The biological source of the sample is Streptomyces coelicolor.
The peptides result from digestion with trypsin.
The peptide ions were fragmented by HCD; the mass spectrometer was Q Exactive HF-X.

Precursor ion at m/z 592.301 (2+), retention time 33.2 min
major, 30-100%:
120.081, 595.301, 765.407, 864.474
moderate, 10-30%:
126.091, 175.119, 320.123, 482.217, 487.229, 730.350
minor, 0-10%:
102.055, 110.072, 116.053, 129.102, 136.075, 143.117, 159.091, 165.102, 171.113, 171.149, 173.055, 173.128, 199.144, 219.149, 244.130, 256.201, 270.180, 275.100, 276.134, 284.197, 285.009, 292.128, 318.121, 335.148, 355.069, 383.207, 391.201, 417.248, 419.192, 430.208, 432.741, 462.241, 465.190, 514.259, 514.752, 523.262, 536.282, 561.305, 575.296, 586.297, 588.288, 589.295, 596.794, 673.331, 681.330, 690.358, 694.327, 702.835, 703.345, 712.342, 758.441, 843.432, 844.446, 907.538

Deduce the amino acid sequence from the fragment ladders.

With m/z 592.301 and charge 2+, the precursor has a neutral mass of 1182.587 Da.

We read the y series from the C-terminus, starting from water plus a proton (19.018):
y1 175.119: +156.101 = R
y2 335.148: +160.029 = C(+57.02)
y3 482.217: +147.069 = F
y4 595.301: +113.084 = L/I
y? 765.407: +170.106 = a gap consistent with A + V, or G + L/I
y? 864.474: +99.067 = V
The whole peptide (MH+) lies 319.12 above the last y ion, matching a gap that this step does not resolve

The b series is read from the N-terminus and starts from a proton (1.007):
b2 173.055: +172.048 = a gap consistent with D + G
b3 320.123: +147.068 = F
b4 419.192: +99.069 = V
b? 589.295: +170.103 = a gap consistent with A + V, or G + L/I

Reading, N- to C-terminus: <172.048>FV<170.103>LFC[Carbamidomethyl]R (unresolved stretches are given as masses). Read L as L or I.

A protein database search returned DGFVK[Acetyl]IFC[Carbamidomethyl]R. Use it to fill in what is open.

172.048 Da is DG, whose residues add up to 172.048.
170.103 Da is K[Acetyl], whose residues add up to 170.106.
The peptide's calculated mass is 1182.586 Da.

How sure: almost certain
Annotation: y1 (175.119), y2 (335.148), y3 (482.217), y4 (595.301), y5 (765.407), y5++ (383.207), y6 (864.474), y6++ (432.741), b2 (173.055), b3 (320.123), b4 (419.192), b5 (589.295), y2-NH3 (318.121), y3-NH3 (465.190), a3 (292.128), a5 (561.305), K[Acetyl]I-CO internal (256.201), VK[Acetyl] internal (270.180), K[Acetyl]I internal (284.197), FVK[Acetyl] internal (417.248), imm F (120.081), imm K(ac)-NH3 (126.091), imm K(ac) (143.117)